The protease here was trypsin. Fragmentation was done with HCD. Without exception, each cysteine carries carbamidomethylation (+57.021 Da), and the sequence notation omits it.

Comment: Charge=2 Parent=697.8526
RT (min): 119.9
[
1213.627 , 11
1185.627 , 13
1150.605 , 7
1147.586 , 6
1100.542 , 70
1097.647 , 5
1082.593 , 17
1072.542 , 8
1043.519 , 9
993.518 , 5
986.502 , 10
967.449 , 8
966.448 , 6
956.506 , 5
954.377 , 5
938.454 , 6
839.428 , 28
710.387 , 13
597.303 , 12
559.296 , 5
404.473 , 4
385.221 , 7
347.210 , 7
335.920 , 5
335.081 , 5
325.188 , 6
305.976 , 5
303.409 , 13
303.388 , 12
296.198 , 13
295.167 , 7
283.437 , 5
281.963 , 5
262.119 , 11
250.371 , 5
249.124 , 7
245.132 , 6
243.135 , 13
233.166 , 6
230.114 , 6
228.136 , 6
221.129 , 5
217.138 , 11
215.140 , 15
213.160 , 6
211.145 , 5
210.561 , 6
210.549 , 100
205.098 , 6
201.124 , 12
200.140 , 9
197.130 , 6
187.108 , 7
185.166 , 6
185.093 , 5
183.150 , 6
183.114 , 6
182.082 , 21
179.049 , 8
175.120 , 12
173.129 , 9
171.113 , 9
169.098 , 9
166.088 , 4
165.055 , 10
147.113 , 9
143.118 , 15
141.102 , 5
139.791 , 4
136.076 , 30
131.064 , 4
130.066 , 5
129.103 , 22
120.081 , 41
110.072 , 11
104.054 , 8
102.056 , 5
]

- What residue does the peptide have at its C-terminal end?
  Y, tyrosine.

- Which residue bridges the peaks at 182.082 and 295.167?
  The gap is 113.085, which matches leucine or isoleucine (L/I), residue mass 113.084.

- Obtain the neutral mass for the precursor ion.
  The neutral mass is 1393.691 Da, from (m/z − 1.00728) × 2.

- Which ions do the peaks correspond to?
  182.08 y1, 295.17 y2, 385.22 b3, 597.30 b5, 710.39 b6, 839.43 b7, 986.50 b8, 1043.52 b9, 1100.54 b10, 1213.63 b11, 102.06 a1, 1072.54 a10, 1185.63 a11, 228.14 internal GGI, 262.12 internal FGG, 120.08 imm F, 136.08 imm Y

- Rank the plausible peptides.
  {"ERVPDLEFGGIY": "very strong, 99%"}

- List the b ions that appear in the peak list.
  b3, b5, b6, b7, b8, b9, b10 and b11.

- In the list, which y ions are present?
  y1 and y2.

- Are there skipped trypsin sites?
  The enzyme failed to cut after R2, giving a count of 1.